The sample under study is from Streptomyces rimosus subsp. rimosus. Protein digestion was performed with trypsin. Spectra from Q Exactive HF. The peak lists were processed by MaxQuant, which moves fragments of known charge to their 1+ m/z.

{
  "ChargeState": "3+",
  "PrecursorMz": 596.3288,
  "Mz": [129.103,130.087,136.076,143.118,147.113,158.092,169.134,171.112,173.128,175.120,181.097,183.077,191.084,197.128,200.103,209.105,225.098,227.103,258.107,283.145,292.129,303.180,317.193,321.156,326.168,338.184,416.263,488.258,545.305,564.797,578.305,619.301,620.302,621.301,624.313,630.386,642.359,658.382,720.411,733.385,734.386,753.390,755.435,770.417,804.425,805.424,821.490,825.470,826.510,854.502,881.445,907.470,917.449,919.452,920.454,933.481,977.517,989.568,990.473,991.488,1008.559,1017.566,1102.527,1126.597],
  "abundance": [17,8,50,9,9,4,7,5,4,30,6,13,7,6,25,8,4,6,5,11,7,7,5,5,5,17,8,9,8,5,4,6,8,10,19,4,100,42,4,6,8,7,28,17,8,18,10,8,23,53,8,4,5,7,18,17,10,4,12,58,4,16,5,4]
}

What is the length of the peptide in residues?
16 residues long.

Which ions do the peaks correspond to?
[(175.120, "y1 +R"), (317.193, "y3 +AA"), (416.263, "y4 +V"), (545.305, "y5 +E"), (642.359, "y6 +P"), (770.417, "y7 +Q"), (933.481, "y8 +Y"), (825.470, "y15++"), (658.382, "b6"), (755.435, "b7 +P"), (854.502, "b8 +V"), (1017.566, "b9 +Y"), (158.092, "y1-NH3"), (753.390, "y7-NH3"), (630.386, "a6"), (826.510, "a8"), (989.568, "a9"), (143.118, "internal-VA-CO"), (169.134, "internal-PV-CO"), (171.112, "internal-VA"), (197.128, "internal-PV"), (227.103, "internal-PE"), (292.129, "internal-YQ"), (136.076, "immonium Y")]

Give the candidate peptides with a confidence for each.
HPRPVAPVYQPEVAAR (firm, 99%)

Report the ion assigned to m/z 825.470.
That peak, m/z 825.470, is y15++: the last 15 residues (PRPVAPVYQPEVAAR), charge 2+.

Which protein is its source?
Fatty acyl-CoA reductase (acr3, A0ABY3ZE03), residues 208 to 223.

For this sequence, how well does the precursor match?
That is an error of +0.4 ppm, since the calculated m/z is 596.3286.

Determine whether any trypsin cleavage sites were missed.
No missed sites.